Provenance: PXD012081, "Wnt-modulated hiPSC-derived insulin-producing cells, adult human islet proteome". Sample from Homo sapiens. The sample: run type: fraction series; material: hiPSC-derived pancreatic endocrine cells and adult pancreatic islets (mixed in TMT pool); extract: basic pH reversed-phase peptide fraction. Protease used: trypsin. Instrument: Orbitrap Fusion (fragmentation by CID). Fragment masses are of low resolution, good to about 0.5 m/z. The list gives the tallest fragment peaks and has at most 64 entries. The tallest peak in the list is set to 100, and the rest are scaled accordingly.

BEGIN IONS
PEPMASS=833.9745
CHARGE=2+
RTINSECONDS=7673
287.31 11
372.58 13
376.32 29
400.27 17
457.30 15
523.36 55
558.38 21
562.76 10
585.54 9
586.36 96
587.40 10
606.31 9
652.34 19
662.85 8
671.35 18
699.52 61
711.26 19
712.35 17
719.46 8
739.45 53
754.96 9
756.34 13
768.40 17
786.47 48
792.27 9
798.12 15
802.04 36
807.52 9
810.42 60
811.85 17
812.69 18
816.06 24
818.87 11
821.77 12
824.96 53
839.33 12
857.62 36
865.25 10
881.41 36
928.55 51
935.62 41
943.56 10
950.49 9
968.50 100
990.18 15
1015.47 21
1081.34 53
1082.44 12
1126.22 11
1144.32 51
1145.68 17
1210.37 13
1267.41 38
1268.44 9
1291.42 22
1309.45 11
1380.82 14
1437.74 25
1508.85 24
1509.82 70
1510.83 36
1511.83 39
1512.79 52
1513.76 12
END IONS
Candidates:
#1 [TMT6plex]-GLGEISAASEFK[TMT6plex] | 99%
Calculated monoisotopic mass: 1665.9343 Da
Order not shown by the fragments: none
Peaks accounted for:
y1: 376.32
y2: 523.36
y3: 652.34
y4: 739.45
y5: 810.42
y6: 881.41
y7: 968.50
y8: 1081.34
y10: 1267.41
y11: 1380.82
b1: 287.31
b2: 400.27
b3: 457.30
b4: 586.36
b5: 699.52
b6: 786.47
b7: 857.62
b8: 928.55
b9: 1015.47
y7-18: 950.49
b6-18: 768.40
a4: 558.38
a5: 671.35
prec-18^2: 824.96
b4 M+1: 587.40
y8 M+1: 1082.44
y10 M+1: 1268.44